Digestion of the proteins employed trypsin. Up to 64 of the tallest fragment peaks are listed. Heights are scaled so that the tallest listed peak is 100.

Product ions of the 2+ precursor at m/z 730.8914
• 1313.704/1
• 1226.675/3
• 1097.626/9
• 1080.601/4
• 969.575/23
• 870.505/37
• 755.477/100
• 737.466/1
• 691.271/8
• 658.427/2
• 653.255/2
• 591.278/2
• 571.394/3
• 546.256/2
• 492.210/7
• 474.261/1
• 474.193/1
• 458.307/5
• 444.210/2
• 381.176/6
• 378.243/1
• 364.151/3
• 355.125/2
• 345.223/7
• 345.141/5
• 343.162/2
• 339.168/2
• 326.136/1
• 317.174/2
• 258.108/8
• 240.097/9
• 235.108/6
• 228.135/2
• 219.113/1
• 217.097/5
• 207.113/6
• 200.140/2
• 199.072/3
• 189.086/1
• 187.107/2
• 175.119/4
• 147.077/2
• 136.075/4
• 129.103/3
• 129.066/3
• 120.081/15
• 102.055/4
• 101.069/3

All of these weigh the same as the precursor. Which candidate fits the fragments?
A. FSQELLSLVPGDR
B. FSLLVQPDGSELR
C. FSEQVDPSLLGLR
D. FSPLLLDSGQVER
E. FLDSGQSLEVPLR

(C)

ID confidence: near certain
What each peak is: 755.477 is y7 | 870.505 is y8 | 969.575 is y9 | 120.081 is F immonium | 1097.626 is y10 | 240.097 is int. EQ-H2O | 258.108 is int. EQ | 492.210 is b4 | 345.223 is y3 | 207.113 is a2 | 235.108 is b2 | 345.141 is int. SEQ | 458.307 is y4 | 217.097 is b2-H2O | 175.119 is y1 | 102.055 is E immonium | 1080.601 is y10-NH3 | 571.394 is y5 | 1226.675 is y11 | 364.151 is b3 | 444.210 is int. SEQV | 658.427 is y6 | 200.140 is int. QV-CO | 343.162 is int. QVD | 228.135 is int. QV | 591.278 is b5 | 737.466 is y7-H2O | 1313.704 is y12 | 378.243 is y7 2+